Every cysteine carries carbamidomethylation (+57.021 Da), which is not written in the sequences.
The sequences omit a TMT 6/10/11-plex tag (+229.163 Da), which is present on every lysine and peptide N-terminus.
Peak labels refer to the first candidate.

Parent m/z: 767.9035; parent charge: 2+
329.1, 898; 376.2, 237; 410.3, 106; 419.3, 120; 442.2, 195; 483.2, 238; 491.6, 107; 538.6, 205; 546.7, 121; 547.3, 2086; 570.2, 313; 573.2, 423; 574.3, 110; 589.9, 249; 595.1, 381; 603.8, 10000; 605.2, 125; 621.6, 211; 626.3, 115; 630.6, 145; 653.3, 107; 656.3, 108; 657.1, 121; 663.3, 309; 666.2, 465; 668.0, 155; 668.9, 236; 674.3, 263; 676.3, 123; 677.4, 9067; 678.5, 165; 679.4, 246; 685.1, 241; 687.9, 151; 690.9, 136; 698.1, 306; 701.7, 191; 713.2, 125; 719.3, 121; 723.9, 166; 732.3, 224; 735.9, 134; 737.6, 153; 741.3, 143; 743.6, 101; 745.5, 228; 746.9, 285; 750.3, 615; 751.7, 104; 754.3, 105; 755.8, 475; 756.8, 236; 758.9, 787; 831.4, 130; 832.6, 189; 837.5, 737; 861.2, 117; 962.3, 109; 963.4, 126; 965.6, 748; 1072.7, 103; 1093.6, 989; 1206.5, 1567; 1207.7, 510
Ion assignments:
y2+: 329.1
y4+: 570.2
y5+: 698.1
b3+: 573.2
b4+: 674.3
b5+: 837.5
b6+: 965.6
b7+: 1093.6
b8+: 1206.5
precursor-H2O++: 758.9
b3+ M+1: 574.3
b8+ M+1: 1207.7
Candidate: TLETYQQLFY (90%)
Mods: only the fixed ones; Molecular formula: C70[13C]4H108N13[15N]O21; Precursor mass error: +0.4 ppm; Bonds covered: 6 of 9; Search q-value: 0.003; Protein match: Ras GTPase-activating-like protein IQGAP2 (IQGAP2, Q13576); Position in protein: 881-890; Taxon: Homo sapiens; Measured neutral mass: 1533.792 Da; Order not shown by the fragments: T1-E3, F9-Y10

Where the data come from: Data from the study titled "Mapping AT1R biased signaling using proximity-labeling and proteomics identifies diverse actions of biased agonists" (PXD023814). The sample is from Homo sapiens. Proteins were proteolysed with trypsin. The experiment used CID for fragmentation. MS2 resolution: low (0.5 m/z tolerance).